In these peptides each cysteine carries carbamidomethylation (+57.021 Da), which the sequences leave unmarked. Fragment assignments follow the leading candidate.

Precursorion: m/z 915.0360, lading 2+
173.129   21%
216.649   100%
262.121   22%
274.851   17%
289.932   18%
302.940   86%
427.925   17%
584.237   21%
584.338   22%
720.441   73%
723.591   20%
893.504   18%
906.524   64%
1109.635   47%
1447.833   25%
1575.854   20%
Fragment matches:
ion	m/z
y6	720.441
y12	1447.833
b9	1109.635
prec-NH3 2+	906.524
Peptide call: PRKIEEIKDFLLTAR
Reliability: 0.60

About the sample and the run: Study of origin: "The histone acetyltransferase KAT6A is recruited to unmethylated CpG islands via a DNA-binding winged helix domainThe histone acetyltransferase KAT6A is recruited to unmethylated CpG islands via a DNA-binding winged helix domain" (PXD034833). Species sampled: Homo sapiens. Affinity purification–mass spectrometry to identify interaction partners of the histone acetyltransferase KAT6A. FLAG-HA-tagged wild-type KAT6A, a winged helix WH1 KQ-AA DNA-binding mutant and a FLAG-HA-GFP control were stably expressed in HEK293 cells and immunoprecipitated, in biological triplicates. Recorded for this sample: strain: HEK293; material: cells; extract: FLAG immunoprecipitation. Protease used: trypsin. Spectra were acquired by HCD fragmentation; the instrument was Q Exactive HF.